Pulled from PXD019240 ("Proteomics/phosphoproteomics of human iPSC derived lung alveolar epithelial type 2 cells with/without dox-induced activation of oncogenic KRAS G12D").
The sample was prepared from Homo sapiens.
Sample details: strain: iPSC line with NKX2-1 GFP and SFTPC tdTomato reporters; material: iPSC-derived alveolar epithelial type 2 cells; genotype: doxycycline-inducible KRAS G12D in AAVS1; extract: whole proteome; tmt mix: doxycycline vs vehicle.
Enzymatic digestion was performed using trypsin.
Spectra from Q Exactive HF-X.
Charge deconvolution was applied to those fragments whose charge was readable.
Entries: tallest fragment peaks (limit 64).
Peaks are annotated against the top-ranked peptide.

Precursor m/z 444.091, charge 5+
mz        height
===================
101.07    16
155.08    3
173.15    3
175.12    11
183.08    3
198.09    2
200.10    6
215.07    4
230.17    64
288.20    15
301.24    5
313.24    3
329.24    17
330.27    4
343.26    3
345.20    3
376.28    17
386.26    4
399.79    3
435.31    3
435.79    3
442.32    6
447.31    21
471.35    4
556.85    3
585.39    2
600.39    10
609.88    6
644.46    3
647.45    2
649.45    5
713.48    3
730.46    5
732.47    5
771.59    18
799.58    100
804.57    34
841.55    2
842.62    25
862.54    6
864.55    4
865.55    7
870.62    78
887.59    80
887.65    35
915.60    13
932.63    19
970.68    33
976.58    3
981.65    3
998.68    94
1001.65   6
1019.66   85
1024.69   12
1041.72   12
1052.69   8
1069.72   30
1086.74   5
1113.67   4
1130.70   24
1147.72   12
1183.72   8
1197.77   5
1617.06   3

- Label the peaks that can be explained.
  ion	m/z
y(1) +K(+229.16)	376.28
y(2) +A	447.31
y(3) +K(+229.16)	804.57
y(4) +Q	932.63
y(5) +S	1019.66
y(6) +Q	1147.72
y(7)(2+) +A	609.88
b(1) +(+229.16)-V	329.24
b(2) +L	442.32
b(3) +K(+229.16)	799.58
b(4) +A	870.62
b(5) +Q	998.68
b(6) +A	1069.72
b(7) +Q	1197.77
y(4)-NH3	915.60
y(5)-H2O	1001.65
y(6)-NH3	1130.70
b(5)-NH3	981.65
b(6)-NH3	1052.69
a(1)	301.24
a(3)	771.59
a(4)	842.62
a(5)	970.68
a(6)	1041.72
internal AQ	200.10
internal LK(+229.16)	471.35
imm Q	101.07
tag ion	230.17

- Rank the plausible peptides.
  * (+229.16)-VLK(+229.16)AQAQSQK(+229.16)AK(+229.16) 99%

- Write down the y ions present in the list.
  y1, y2, y3, y4, y5, y6 and y7.

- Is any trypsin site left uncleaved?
  missed=2; after K3 and K10.

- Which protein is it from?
  Large ribosomal subunit protein eL34 (RPL34, P49207), residues 106 to 117.

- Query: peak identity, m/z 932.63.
  Peak at m/z 932.63, assigned y(4): the last 4 residues (QKAK), charge 1+.